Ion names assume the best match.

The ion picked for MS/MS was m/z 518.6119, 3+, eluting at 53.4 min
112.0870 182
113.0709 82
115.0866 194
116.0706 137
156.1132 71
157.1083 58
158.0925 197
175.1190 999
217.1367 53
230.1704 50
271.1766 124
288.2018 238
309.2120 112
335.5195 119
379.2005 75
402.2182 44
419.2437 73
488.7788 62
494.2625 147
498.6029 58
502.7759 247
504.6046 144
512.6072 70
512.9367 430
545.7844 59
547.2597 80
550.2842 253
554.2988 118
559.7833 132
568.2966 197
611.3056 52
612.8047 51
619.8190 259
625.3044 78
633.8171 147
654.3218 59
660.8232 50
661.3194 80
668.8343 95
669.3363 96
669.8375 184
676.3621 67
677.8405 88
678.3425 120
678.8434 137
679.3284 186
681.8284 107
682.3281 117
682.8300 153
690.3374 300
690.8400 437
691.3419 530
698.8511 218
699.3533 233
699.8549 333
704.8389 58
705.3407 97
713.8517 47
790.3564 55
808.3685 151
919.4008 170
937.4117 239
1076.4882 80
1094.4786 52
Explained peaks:
m/z 175.1190: y1
m/z 288.2018: y2
m/z 419.2437: y3
m/z 550.2842: y4
m/z 679.3284: y5
m/z 808.3685: y6
m/z 937.4117: y7
m/z 547.2597: y8++
m/z 309.2120: b2++
m/z 502.7759: b5++
m/z 568.2966: b6++
m/z 633.8171: b7++
m/z 157.1083: y1-H2O
m/z 158.0925: y1-NH3
m/z 271.1766: y2-NH3
m/z 402.2182: y3-NH3
m/z 661.3194: y5-H2O
m/z 790.3564: y6-H2O
m/z 919.4008: y7-H2O
m/z 1076.4882: y8-NH3
m/z 494.2625: b5-NH3++
m/z 559.7833: b6-NH3++
m/z 625.3044: b7-NH3++
m/z 512.6072: precursor-H2O+++
m/z 512.9367: precursor-NH3+++
m/z 112.0870: immonium R-NH3
Top candidate: (tmtpro)-RREEEMMIR
Confidence: very high
Other candidates: none
Formula: C57[13C]7H113N19[15N]2O19S2
Calculated monoisotopic mass: 1552.8139 Da
Precursor error: +0.0 ppm
Share of listed intensity explained: 48%
Protein: Splicing factor, proline- and glutamine-rich (SFPQ, P23246)
Taxon: Homo sapiens
Neutral mass: 1552.814 Da
Order not shown by the fragments: none

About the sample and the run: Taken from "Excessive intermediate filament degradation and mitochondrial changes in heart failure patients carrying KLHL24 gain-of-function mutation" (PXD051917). The sample was prepared from Homo sapiens. Digestion was done with trypsin. Instrument: Orbitrap Exploris 480, HCD.